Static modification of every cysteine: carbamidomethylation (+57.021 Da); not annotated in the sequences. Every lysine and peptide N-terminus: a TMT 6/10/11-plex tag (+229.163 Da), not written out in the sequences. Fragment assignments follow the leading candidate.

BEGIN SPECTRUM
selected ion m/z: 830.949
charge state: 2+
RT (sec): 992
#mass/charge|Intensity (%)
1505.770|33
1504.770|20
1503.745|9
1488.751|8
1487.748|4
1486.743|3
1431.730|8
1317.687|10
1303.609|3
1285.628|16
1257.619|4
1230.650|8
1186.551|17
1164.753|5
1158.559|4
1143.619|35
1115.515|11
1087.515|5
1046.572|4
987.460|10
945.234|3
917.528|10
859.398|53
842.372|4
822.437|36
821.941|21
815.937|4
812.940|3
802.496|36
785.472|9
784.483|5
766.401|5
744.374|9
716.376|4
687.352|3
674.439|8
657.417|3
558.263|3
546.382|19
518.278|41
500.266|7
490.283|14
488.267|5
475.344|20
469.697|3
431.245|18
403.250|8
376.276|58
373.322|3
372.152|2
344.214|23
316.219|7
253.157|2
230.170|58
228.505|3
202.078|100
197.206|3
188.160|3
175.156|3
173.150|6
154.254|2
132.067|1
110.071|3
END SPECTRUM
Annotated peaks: 376.276 = y1, 230.170 = cleaved tag, 859.398 = b6, 518.278 = b3, 802.496 = y5, 822.437 = p-NH3 2+, 1143.619 = y8, 344.214 = b1, 821.941 = p-H2O 2+, 475.344 = y2, 546.382 = y3, 431.245 = b2, 1186.551 = b9, 1285.628 = b10, 490.283 = a3, 1115.515 = b8, 1317.687 = y10, 917.528 = y6, 987.460 = b7, 744.374 = b5, 785.472 = y5-NH3, 403.250 = a2, 1230.650 = y9, 674.439 = y4, 316.219 = a1, 500.266 = b3-H2O, 842.372 = b6-NH3, 716.376 = a5, 1158.559 = a9, 1046.572 = y7, 657.417 = y4-NH3, 372.152 = int. DQQ
Potential peptides:
- NSSPEDQQAVK: near certain, 99%
Modifications: only the fixed ones
Molecular formula: C64[13C]8H119N17[15N]2O25
Monoisotopic mass: 1659.8834 Da
Explained intensity: 69%
Backbone bonds with an ion: 10 of 10
Neutral mass: 1659.883 Da

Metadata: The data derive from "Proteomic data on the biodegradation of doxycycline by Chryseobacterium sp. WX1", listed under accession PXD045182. Biological source: Chryseobacterium sp. P567. Recorded for this sample: strain: WX1; material: cells; time: 24 h; medium: doxycycline degradation medium. Digest: trypsin. Recorded with HCD fragmentation (instrument: Orbitrap Exploris 480).